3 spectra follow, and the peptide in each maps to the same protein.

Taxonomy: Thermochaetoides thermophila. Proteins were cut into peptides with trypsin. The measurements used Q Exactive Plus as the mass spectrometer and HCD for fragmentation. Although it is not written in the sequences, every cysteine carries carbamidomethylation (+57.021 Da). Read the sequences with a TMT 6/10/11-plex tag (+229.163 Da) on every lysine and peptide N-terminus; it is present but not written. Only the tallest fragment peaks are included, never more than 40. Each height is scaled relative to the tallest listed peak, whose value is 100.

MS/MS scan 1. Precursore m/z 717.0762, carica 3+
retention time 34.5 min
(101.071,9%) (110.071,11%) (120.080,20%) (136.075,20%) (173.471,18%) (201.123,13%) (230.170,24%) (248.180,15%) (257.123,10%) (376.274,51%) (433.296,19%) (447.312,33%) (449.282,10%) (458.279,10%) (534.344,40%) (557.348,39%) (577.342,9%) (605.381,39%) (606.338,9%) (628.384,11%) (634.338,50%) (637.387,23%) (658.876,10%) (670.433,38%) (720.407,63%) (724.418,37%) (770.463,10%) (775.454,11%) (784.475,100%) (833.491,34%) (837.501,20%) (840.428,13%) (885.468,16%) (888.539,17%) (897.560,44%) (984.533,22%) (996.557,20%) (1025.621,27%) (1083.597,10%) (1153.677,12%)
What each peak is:
376.274: y1
447.312: y2
534.344: y3
605.381: y4
720.407: y5
833.491: y6
996.557: y7
458.279: b2
557.348: b3
670.433: b4
784.475: b5
897.560: b6
1025.621: b7
1153.677: b8
257.123: QQ internal
101.071: immonium Q
136.075: immonium Y
230.170: tag ion
Potential peptides:
* DIVLNIQQYLDASAK, probability 99%

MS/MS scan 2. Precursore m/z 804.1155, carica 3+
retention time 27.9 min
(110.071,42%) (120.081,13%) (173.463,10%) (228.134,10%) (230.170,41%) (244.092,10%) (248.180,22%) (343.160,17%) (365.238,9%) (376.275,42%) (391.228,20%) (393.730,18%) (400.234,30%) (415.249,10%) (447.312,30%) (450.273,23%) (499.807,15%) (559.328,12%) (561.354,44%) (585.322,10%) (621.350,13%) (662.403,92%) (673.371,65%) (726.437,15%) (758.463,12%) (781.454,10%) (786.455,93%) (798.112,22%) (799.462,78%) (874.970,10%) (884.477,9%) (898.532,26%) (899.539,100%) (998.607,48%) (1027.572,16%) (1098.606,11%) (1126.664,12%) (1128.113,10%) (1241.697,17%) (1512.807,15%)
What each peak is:
376.275: y1
447.312: y2
561.354: y3
662.403: y4
799.462: y5
400.234: y5^2
898.532: y6
1027.572: y7
1098.606: y8
585.322: y9^2
559.328: b3
673.371: b4
786.455: b5
899.539: b6
998.607: b7
1126.664: b8
1241.697: b9
1512.807: b12
874.970: b14^2
781.454: y5-H2O
391.228: y5-H2O^2
758.463: a5
798.112: parent-H2O^3
228.134: IN internal
244.092: QD internal
343.160: VQD internal
110.071: immonium H
230.170: tag ion
Potential peptides:
* DTINIIVQDAAEVHTNAK, probability 99%

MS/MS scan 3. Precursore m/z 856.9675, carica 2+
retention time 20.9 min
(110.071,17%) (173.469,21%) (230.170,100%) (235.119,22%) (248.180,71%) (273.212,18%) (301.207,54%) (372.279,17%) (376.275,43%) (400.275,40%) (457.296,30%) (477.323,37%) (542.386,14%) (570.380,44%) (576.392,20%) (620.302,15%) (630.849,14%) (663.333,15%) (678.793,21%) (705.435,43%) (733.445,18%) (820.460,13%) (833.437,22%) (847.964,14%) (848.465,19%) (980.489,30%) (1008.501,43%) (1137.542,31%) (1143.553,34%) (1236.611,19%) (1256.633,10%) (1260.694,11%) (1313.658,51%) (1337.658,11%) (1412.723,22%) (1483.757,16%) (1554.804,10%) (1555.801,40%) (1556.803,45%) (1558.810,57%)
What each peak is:
376.275: y1
477.323: y2
576.392: y3
705.435: y4
820.460: y5
980.489: y6
1143.553: y7
1256.633: y8
1313.658: y9
1412.723: y10
301.207: b1
400.275: b2
457.296: b3
570.380: b4
733.445: b5
1008.501: b7
1137.542: b8
1236.611: b9
1337.658: b10
273.212: a1
372.279: a2
542.386: a4
847.964: parent-H2O^2
230.170: tag ion
848.465: parent-H2O^2 isotope
Potential peptides:
* AVGLYCDEVTK, probability 99%

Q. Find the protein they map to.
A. Mtf2-like C-terminal domain-containing protein (CTHT_0049280, G0SB87, Chaetomium thermophilum).

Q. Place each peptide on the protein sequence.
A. DTINIIVQDAAEVHTNAK (158-175), AVGLYCDEVTK (410-420), DIVLNIQQYLDASAK (421-435).

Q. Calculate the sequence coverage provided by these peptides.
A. Covered: 44 of 479 residues = 9%.